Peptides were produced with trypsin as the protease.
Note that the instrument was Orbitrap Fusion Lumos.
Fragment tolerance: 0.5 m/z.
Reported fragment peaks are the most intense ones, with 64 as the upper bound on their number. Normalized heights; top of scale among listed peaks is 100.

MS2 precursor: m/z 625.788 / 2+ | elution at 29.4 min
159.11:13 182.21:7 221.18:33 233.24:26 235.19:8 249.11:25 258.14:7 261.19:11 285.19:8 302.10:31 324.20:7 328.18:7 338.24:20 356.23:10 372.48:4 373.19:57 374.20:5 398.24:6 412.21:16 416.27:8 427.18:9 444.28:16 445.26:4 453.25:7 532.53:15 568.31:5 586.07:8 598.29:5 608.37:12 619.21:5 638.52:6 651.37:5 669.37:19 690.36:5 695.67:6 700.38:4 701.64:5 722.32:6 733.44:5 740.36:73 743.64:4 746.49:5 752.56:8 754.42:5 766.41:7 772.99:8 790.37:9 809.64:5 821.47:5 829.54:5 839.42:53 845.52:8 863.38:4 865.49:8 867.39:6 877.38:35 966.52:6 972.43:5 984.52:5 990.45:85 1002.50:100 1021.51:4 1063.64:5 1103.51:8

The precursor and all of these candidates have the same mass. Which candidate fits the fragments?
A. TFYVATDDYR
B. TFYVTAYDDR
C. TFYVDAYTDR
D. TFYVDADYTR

Select A (TFYVATDDYR). The counts of b and y ions that match are 9 for A, 6 for B, 5 for C and 5 for D.

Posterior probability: 0.99
Peak identities:
- y8, 1002.50
- y6, 740.36
- y7, 839.42
- a2, 221.18
- b2, 249.11
- y2, 338.24
- y5, 669.37
- b3, 412.21
- y3, 453.25
- y6-H2O, 722.32
- y8-H2O, 984.52
- y7-H2O, 821.47
- y5-H2O, 651.37
- y4, 568.31